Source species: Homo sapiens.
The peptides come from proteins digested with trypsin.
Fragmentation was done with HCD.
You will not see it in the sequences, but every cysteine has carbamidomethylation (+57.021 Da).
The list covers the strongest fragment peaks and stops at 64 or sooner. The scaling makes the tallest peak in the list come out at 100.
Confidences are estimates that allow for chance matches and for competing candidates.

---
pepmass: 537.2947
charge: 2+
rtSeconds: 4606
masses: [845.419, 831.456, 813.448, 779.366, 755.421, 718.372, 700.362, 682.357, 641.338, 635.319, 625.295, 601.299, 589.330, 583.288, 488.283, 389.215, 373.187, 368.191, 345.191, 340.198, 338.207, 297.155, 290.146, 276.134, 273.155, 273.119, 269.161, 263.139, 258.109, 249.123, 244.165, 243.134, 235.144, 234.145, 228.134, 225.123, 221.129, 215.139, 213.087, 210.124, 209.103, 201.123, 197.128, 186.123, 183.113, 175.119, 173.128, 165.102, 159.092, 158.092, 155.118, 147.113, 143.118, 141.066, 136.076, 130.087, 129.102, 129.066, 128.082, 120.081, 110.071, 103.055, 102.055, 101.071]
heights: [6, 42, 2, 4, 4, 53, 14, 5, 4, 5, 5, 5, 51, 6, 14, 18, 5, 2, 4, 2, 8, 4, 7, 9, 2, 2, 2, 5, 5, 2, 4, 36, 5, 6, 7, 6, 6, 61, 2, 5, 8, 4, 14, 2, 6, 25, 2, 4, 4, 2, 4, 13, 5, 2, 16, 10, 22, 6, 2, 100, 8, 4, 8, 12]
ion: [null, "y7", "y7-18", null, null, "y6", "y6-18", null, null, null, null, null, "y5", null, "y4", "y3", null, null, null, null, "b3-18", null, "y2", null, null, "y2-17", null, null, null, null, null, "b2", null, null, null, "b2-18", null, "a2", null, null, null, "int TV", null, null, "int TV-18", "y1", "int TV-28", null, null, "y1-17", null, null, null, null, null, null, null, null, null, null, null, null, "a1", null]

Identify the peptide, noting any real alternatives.
ELLETVVN(deam)R [confident, 99%]

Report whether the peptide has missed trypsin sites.
It has none.

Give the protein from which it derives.
Apolipoprotein C-IV (APOC4, P55056), residues 56 to 64.

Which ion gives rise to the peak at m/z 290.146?
Ion: y2. m/z: 290.146. Corresponds to the last 2 residues (NR), charge 1+.